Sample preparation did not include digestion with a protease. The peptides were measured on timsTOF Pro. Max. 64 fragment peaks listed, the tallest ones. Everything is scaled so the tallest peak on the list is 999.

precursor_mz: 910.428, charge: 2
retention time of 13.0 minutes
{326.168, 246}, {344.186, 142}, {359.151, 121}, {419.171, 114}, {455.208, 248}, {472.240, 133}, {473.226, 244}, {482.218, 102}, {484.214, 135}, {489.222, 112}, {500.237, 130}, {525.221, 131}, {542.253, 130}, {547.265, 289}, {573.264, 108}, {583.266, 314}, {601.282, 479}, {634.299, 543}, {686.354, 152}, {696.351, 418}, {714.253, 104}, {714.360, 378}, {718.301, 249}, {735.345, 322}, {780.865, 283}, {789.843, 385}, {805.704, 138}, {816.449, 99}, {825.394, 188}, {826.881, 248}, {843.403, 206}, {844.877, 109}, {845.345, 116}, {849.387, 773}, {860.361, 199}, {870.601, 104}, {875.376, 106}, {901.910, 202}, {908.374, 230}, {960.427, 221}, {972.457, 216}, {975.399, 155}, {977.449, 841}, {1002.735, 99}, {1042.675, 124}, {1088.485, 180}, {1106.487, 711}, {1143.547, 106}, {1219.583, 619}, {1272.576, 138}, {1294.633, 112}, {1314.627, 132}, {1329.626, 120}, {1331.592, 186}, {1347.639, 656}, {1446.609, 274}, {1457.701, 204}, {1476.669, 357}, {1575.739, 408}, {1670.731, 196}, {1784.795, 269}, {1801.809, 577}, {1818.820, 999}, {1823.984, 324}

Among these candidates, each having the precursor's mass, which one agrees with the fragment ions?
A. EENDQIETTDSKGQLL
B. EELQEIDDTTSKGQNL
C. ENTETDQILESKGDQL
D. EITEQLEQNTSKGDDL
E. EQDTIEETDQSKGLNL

EITEQLEQNTSKGDDL, listed as D.

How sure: high
Fragment annotation: 977.449 [y9], 849.387 [y8], 1106.487 [y10], 1347.639 [y12], 1219.583 [y11], 634.299 [y6], 601.282 [b5], 696.351 [b6-H2O], 714.360 [b6], 1476.669 [y13], 735.345 [y7], 583.266 [b5-H2O], 547.265 [y5], 780.865 [y14-NH3^2], 455.208 [b4-H2O], 326.168 [b3-H2O], 473.226 [b4], 960.427 [y9-NH3], 843.403 [b7], 901.910 [p-NH3^2], 1670.731 [b15-H2O], 825.394 [b7-H2O], 1088.485 [y10-H2O], 344.186 [b3], 472.240 [internal-ITEQ], 359.151 [internal-TEQ], 1329.626 [y12-H2O], 419.171 [y4], 489.222 [y9^2], 844.877 [b15^2]